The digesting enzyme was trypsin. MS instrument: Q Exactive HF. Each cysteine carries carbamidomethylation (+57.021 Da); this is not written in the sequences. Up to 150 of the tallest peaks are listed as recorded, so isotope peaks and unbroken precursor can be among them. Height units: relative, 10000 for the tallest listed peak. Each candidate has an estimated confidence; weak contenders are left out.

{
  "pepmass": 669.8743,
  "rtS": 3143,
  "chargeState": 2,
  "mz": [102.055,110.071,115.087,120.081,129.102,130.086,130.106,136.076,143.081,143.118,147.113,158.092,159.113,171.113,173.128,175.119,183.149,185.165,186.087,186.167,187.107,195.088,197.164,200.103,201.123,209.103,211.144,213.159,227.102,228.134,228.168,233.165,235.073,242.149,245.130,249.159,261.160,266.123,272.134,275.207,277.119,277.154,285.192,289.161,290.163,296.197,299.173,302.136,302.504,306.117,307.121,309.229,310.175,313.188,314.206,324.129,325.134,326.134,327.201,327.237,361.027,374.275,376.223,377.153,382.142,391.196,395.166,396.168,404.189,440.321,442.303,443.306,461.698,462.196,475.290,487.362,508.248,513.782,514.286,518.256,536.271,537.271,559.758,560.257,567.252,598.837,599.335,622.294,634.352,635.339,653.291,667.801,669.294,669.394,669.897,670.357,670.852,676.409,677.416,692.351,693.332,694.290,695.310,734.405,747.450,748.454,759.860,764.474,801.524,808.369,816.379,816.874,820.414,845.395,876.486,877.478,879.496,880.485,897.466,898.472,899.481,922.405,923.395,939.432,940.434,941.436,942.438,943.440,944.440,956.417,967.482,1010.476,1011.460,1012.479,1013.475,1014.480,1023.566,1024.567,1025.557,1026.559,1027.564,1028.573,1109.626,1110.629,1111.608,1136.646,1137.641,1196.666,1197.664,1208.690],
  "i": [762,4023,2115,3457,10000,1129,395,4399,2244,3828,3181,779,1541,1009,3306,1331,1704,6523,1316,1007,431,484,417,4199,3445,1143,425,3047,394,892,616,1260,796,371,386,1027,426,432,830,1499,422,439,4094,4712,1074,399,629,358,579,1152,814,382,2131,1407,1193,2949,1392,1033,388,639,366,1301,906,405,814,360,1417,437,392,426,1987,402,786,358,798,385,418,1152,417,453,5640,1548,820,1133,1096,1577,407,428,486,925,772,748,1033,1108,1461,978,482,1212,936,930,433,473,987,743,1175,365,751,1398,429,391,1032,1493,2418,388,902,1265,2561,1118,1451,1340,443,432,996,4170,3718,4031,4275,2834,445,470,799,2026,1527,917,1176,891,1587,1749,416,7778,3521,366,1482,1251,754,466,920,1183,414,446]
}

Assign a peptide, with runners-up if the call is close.
AAGIFDNYIVKK - 0.99

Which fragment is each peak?
y1-H2O+: 129.102
y8+: 1026.559
imm Y: 136.076
b3+: 200.103
a4+: 285.192
y8+ 13C: 1027.564
imm F: 120.081
y1+: 147.113
y7+: 879.496
b2+: 143.081
a2+: 115.087
y10++: 598.837
y2+: 275.207
b4+: 313.188
y3+: 374.275
y10+: 1196.666
y8++: 513.782
y1-NH3+: 130.086
internal YIV: 376.223
y11++: 634.352
y8++ 13C: 514.286
y10+ 13C: 1197.664
y10++ 13C: 599.335
y1-H2O+ 13C: 130.106
y4+: 487.362
internal AGI: 242.149
y8+ 13C2: 1028.573
internal NYI: 391.196
Probably mixed in: SIIFEAPHPVVK (2+), giving b2+ 201.123, b3+ 314.206, y4+ 442.303, y6+ 676.409, y7+ 747.450, y9+ 1023.566, y10+ 1136.646